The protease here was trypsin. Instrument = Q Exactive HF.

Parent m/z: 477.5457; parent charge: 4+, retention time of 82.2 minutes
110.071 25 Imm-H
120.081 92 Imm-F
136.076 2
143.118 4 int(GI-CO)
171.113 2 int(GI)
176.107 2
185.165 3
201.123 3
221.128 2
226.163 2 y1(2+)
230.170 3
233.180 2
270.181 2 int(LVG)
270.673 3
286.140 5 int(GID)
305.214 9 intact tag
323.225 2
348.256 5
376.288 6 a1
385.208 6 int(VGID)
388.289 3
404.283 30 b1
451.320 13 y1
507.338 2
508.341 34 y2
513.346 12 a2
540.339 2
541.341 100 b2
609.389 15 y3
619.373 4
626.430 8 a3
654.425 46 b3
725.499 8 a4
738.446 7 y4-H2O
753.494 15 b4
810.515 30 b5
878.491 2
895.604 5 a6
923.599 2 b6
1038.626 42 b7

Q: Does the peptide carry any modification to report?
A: Yes, it is modified: a TMTpro tag on the N-terminus and a TMTpro tag on K12.

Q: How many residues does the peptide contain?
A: 12 residues long.

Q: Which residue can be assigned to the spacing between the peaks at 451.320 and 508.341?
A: Observed difference: 57.021. Matching residue: glycine (G). Residue mass: 57.021.

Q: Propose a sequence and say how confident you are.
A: (+304.21)-VHLVGIDIFTGK(+304.21) - secure

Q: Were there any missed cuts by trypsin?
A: The peptide contains none.

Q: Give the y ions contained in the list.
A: y1, y2 and y3.